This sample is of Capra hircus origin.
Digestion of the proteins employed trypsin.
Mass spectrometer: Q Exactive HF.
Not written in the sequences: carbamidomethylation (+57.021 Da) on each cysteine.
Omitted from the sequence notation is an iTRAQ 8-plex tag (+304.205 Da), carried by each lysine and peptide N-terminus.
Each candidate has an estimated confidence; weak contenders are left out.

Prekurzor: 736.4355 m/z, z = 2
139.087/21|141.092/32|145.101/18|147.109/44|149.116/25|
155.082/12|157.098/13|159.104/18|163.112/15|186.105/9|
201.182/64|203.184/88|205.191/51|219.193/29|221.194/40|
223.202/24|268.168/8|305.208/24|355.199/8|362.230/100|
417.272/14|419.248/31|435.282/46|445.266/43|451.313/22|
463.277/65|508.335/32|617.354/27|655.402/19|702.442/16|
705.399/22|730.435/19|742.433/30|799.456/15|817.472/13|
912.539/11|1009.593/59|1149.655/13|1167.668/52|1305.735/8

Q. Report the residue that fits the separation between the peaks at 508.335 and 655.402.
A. The distance between the peaks is 147.067, which fits the residue mass of phenylalanine (F), 147.068.

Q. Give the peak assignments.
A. 362.230 (b1); 463.277 (b2); 1009.593 (y7); 435.282 (a2); 445.266 (b2-H2O); 508.335 (y2); 742.433 (y4); 617.354 (b4); 305.208 (cleaved tag); 451.313 (y1); 655.402 (y3); 730.435 (b5); 702.442 (a5); 799.456 (b6-H2O); 817.472 (b6); 155.082 (int PG); 912.539 (y6)

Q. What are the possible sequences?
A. GTPGLSFGK - 0.99

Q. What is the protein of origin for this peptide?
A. Isobutyryl-CoA dehydrogenase, mitochondrial (ACAD8, A0A452E8J9), residues 223 to 231; the same sequence is also encoded elsewhere (other genes: 1).

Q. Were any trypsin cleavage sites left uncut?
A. Zero missed sites.

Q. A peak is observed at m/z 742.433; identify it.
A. The peak at m/z 742.433 is assigned to y4, which represents the last 4 residues (SFGK), charge 1+.

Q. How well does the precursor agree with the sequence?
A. Taking 736.4401 as the calculated m/z, the error equals -6.2 ppm.